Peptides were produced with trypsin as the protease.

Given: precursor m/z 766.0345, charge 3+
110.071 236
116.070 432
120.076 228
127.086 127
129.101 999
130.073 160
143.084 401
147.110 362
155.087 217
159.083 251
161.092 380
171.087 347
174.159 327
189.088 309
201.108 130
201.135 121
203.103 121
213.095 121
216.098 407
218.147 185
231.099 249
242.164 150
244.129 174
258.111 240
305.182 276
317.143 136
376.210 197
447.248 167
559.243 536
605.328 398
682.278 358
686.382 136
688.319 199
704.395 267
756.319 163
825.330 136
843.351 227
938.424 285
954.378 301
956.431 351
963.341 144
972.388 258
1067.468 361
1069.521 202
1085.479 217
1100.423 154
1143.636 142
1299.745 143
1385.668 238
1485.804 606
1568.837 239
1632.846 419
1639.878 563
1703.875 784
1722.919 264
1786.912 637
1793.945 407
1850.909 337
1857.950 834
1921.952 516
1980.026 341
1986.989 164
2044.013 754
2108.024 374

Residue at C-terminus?
K (lysine).

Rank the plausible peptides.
{"STGEAM[Oxidation]AM[Oxidation]GERPSAALVSAAASAK": 0.99}

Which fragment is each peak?
218.147 = y2 | 305.182 = y3 | 605.328 = y7 | 704.395 = y8 | 1143.636 = y13 | 1299.745 = y14 | 1485.804 = y16 | 1632.846 = y17 | 1703.875 = y18 | 1850.909 = y19 | 1921.952 = y20 | 2108.024 = y22 | 189.088 = b2 | 129.101 = y1-H2O | 686.382 = y8-H2O | 1568.837 = y17-CH4SO | 1639.878 = y18-CH4SO | 1786.912 = y19-CH4SO | 1857.950 = y20-CH4SO | 1986.989 = y21-CH4SO | 2044.013 = y22-CH4SO | 161.092 = a2 | 258.111 = int(GEA)

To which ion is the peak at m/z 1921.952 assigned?
m/z 1921.952, ion y20, the last 20 residues (AMAMGERPSAALVSAAASAK), charge 1+.